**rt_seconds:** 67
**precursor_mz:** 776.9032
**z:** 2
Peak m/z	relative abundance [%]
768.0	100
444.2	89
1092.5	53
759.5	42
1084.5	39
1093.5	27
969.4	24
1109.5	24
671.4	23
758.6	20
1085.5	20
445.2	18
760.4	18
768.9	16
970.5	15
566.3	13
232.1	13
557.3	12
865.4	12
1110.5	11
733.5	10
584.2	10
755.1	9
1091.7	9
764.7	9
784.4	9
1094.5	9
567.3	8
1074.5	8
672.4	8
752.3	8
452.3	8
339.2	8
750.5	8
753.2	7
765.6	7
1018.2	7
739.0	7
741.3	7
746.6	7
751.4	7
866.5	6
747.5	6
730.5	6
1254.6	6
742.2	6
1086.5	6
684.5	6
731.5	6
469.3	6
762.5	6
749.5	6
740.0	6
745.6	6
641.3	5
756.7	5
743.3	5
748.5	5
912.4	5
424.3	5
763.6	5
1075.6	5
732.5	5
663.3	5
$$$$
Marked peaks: {"232.1": "y(2)+ +GR", "444.2": "y(4)+ +PD", "557.3": "y(5)+ +I", "671.4": "y(6)+ +N", "784.4": "y(7)+ +I", "912.4": "y(8)+ +Q", "969.4": "y(9)+ +G", "1084.5": "y(10)+ +N[Deamidated]", "1254.6": "y(12)+ +GL", "684.5": "y(13)++ +L", "469.3": "b(5)+", "584.2": "b(6)+ +N[Deamidated]", "641.3": "b(7)+ +G", "1109.5": "b(11)+", "339.2": "b(4)-NH3+", "452.3": "b(5)-NH3+", "566.3": "b(6)-H2O+", "752.3": "b(8)-NH3+", "865.4": "b(9)-NH3+", "1092.5": "b(11)-NH3+", "768.0": "precursor-H2O++", "445.2": "y(4)+ isotope", "672.4": "y(6)+ isotope", "866.5": "b(9)-NH3+ isotope", "970.5": "y(9)+ isotope", "1085.5": "y(10)+ isotope", "1093.5": "b(11)-NH3+ isotope", "1110.5": "b(11)+ isotope"}
Peptide call: QGLGLN[Deamidated]GQINIPDGR [99%]
Calculated monoisotopic mass: 1551.8005 Da
Matched intensity: 65%
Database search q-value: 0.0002
Order not shown by the fragments: Q1-G2, G4-L5, P12-D13, G14-R15

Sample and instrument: Peptides were generated by digestion with trypsin. The spectra were recorded on LTQ Orbitrap Velos. Fragment m/z values are accurate only to about 0.5.